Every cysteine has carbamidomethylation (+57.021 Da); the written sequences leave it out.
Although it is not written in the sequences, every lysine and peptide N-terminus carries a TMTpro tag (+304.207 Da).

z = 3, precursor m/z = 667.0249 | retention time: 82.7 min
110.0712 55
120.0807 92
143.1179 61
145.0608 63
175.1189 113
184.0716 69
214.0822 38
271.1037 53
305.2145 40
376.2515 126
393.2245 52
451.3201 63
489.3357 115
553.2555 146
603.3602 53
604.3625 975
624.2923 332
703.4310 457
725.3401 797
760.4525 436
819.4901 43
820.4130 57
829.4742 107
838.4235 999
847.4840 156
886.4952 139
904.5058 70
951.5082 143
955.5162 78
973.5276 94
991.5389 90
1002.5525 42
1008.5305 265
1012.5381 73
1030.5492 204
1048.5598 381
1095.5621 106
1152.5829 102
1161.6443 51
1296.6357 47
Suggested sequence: ALDVGSGSGILTACFAR, very high
Molecular formula: C80[13C]7H144N22[15N]2O27S
Calculated mass: 1998.0529 Da
Mass error: -0.0 ppm
Cleavages seen: 15 of 16
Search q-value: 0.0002
Protein match: Protein-L-isoaspartate(D-aspartate) O-methyltransferase (Pcmt1, P22062)
Labelled peaks:
110.0712 55 n/a
120.0807 92 imm(F)
143.1179 61 n/a
145.0608 63 int GS
175.1189 113 y1
184.0716 69 n/a
214.0822 38 n/a
271.1037 53 n/a
305.2145 40 cleaved tag
376.2515 126 b1
393.2245 52 y3
451.3201 63 n/a
489.3357 115 b2
553.2555 146 y4
603.3602 53 n/a
604.3625 975 b3
624.2923 332 y5
703.4310 457 b4
725.3401 797 y6
760.4525 436 b5
819.4901 43 a6
820.4130 57 y7-H2O
829.4742 107 b6-H2O
838.4235 999 y7
847.4840 156 b6
886.4952 139 b7-H2O
904.5058 70 b7
951.5082 143 y8
955.5162 78 n/a
973.5276 94 b8-H2O
991.5389 90 b8
1002.5525 42 n/a
1008.5305 265 y9
1012.5381 73 n/a
1030.5492 204 b9-H2O
1048.5598 381 b9
1095.5621 106 y10
1152.5829 102 y11
1161.6443 51 b10
1296.6357 47 y13

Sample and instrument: The sample under study is from Rattus norvegicus. Sample conditions: material: hippocampus; time: aged (70 weeks old at start); tmt mix: ethanol gavage and water gavage rats; fraction: 11. Enzymatic digestion was performed using trypsin. Tandem mass spectra were obtained on Q Exactive HF.